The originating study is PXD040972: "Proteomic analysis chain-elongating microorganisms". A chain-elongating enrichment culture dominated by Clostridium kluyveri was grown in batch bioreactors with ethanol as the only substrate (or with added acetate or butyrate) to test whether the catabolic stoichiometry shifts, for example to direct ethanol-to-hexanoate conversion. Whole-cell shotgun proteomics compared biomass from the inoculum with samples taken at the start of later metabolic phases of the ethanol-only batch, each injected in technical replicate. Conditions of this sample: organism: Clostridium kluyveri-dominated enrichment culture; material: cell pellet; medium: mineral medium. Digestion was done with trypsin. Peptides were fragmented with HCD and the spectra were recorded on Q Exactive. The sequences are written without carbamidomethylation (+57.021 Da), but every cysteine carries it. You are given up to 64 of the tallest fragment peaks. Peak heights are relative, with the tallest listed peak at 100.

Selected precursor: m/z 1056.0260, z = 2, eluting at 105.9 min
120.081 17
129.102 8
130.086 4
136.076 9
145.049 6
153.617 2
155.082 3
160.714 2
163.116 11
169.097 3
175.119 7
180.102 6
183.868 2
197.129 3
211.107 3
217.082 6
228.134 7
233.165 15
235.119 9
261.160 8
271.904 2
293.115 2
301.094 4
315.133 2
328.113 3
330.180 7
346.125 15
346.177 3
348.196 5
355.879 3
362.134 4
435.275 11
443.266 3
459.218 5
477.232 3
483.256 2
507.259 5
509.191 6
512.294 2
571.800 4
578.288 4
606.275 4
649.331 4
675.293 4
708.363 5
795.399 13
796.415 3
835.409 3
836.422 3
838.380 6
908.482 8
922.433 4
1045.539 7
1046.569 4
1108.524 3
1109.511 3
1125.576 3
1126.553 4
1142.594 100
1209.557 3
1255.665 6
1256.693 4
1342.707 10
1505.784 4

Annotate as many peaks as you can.
175.119: y1 +R
435.275: y3 +IF
708.363: y6 +TGD
795.399: y7 +S
908.482: y8 +I
1045.539: y9 +H
1142.594: y10 +P
571.800: y10++
1255.665: y11 +I
1342.707: y12 +S
1505.784: y13 +Y
261.160: b2 +FI
348.196: b3 +S
477.232: b4 +E
606.275: b5 +E
1125.576: y10-NH3
330.180: b3-H2O
459.218: b4-H2O
233.165: a2
217.082: internal SE
235.119: internal PH
293.115: internal EY
328.113: internal SEE-H2O
346.125: internal SEE
509.191: internal SEEY
120.081: imm. F
136.076: imm. Y

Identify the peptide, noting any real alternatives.
FISEEYSIPHISTGDIFR
Estimated probability: 99%

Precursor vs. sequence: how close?
Calculated m/z: 1056.0258; error: +0.2 ppm.

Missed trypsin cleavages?
No, none.